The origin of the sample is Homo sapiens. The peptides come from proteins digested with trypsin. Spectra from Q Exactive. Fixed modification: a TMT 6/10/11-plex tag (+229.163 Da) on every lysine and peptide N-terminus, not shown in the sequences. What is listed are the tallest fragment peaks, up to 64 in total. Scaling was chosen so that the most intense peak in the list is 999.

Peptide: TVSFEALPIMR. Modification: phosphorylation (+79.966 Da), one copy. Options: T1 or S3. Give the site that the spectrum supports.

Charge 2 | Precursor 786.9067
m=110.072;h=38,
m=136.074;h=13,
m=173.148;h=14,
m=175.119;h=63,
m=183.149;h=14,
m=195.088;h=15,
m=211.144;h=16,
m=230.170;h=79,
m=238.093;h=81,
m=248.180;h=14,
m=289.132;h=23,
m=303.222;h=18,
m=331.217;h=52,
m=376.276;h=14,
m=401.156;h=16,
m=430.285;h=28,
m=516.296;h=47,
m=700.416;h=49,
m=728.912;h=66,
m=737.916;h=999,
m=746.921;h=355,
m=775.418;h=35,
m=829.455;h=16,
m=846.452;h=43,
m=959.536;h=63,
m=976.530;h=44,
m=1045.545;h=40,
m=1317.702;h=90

Ion evidence (b(1) at 331.217 and b(2) at 430.285) fits S3, not T1. The modification is placed on S3, which gives TVS(ph)FEALPIMR.

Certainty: almost certain, 99%
Ion assignments: 175.119 (y(1)), 516.296 (y(4)), 700.416 (y(6)), 829.455 (y(7)), 976.530 (y(8)), 331.217 (b(1)), 430.285 (b(2)), 289.132 (y(2)-NH3), 1045.545 (y(9)-H3PO4), 775.418 (b(5)-H3PO4), 846.452 (b(6)-H3PO4), 959.536 (b(7)-H3PO4), 303.222 (a(1)), 737.916 (precursor-H3PO4^2), 183.149 (int. LP-CO), 211.144 (int. LP), 230.170 (cleaved tag)